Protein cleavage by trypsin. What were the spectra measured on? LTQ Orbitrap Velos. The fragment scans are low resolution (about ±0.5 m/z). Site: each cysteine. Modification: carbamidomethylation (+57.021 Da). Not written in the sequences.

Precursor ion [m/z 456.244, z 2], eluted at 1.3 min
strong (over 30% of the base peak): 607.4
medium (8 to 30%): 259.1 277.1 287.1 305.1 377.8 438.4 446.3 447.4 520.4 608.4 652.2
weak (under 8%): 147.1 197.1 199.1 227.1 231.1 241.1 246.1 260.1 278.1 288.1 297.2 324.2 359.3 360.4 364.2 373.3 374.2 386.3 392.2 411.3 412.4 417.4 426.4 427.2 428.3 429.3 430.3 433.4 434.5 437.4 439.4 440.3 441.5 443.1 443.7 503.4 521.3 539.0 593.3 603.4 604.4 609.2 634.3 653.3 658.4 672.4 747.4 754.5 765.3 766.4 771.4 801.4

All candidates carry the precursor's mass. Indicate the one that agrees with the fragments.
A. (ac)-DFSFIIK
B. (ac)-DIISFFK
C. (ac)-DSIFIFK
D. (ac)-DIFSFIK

Answer: A

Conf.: 0.85
Identified fragments: y(1) at 147.1 | y(2) at 260.1 | y(3) at 373.3 | y(4) at 520.4 | y(5) at 607.4 | y(6)++ at 377.8 | b(2) at 305.1 | b(3) at 392.2 | b(5) at 652.2 | b(6) at 765.3 | y(4)-NH3 at 503.4 | b(2)-H2O at 287.1 | b(3)-H2O at 374.2 | b(5)-H2O at 634.3 | b(6)-H2O at 747.4 | a(2) at 277.1 | precursor-H2O++ at 447.4 | y(5) isotope at 608.4 | b(5) isotope at 653.3 | b(6) isotope at 766.4